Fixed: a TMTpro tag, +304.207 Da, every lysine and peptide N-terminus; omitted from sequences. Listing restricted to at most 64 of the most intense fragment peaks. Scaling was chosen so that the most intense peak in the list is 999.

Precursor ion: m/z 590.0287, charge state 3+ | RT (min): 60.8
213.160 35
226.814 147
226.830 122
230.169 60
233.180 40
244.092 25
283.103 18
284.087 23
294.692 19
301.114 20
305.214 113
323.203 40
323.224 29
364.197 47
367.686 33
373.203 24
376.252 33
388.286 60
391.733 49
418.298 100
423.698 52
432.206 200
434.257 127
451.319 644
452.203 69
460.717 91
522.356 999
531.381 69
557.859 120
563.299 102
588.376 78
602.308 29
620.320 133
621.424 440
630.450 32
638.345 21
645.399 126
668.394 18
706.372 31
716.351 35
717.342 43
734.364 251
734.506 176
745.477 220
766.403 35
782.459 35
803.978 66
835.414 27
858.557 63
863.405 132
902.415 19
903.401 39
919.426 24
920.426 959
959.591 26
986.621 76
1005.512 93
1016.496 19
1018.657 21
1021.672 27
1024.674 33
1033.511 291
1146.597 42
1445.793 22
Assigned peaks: y1+ 451.32, b4+ 745.48, y3+ 645.40, cleaved tag 305.21, b1+ 418.30, y2+ 588.38, b6+ 986.62, b2+ 531.38, b5+ 858.56, y4++ 391.73, y3++ 323.20, y4+ 782.46, b3+ 630.45, y2++ 294.69
Likeliest peptide: LLVDIQHGHK (confidence 99%)
Formula: C68[13C]14H136N18[15N]4O20 | Calculated mass: 1767.0652 Da | Error: -0.5 ppm | Share of listed intensity explained: 23% | Stretches of unproven order: none
Looks chimeric with: EEGNEGILVAK, 3+, precursor 589.68. Ions: y2+ 522.36, b2+ 563.30, b3+ 620.32, y3+ 621.42, b4+ 734.36, y4+ 734.51, b5+ 863.41, b6+ 920.43, b7+ 1033.51, b8+ 1146.60

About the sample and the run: The peptides result from digestion with trypsin. Spectrometer: Orbitrap Fusion Lumos.